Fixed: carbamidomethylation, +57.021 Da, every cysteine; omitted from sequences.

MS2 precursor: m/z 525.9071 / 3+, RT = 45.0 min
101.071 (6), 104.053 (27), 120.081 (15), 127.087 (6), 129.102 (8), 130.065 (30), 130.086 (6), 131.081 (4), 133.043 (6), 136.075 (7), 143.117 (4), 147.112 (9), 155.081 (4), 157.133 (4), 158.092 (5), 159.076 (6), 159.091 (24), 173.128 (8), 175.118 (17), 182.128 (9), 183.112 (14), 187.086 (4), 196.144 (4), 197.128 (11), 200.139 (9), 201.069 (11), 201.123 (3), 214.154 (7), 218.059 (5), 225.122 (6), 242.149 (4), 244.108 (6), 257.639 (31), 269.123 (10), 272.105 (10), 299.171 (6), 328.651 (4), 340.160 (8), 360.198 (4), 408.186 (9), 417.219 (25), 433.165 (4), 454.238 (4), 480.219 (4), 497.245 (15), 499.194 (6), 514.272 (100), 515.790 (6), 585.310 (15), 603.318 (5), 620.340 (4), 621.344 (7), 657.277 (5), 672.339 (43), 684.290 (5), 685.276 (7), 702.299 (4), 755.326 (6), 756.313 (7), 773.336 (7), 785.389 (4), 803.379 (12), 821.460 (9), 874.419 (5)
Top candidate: QLGCGWAMSAPGNAR, 0.99
PTMs: only the fixed ones; Chemical formula: C65H102N22O20S2; Calculated mass: 1574.7082 Da; Intensity explained: 66%; Bonds covered: 10 of 14; Protein: Scavenger receptor cysteine-rich domain-containing protein DMBT1 (DMBT1, Q9UGM3); Organism: Homo sapiens; Observed mass: 1574.699 Da; Stretches of unproven order: Q1-L2, C4-W6, N13-A14
Peak annotations:
  101.071 a1
  104.053 imm M
  127.087 int PG-28
  131.081 int SA-28
  133.043 imm C(cam)
  155.081 int PG
  158.092 y1-17
  159.076 int SA
  159.091 imm W
  175.118 y1
  214.154 a2
  218.059 int GC
  225.122 b2-17
  242.149 b2
  244.108 int GW
  257.639 y5^2
  269.123 int PGN
  299.171 b3
  340.160 int APGN
  360.198 y3
  417.219 y4
  497.245 y5-17
  499.194 b5-17
  514.272 y5
  585.310 y6
  672.339 y7
  684.290 b6-18
  685.276 b6-17
  702.299 b6
  755.326 b7-18
  756.313 b7-17
  773.336 b7
  803.379 y8
  874.419 y9

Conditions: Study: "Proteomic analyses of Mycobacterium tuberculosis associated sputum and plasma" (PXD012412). Species listed for the study: Mycobacterium tuberculosis and Homo sapiens. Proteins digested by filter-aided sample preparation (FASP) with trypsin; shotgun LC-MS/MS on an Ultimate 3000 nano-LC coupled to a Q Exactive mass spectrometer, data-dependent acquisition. Experimental condition: extract: FASP tryptic digest. Peptides were generated by digestion with trypsin. Run on Q Exactive, fragmented with HCD.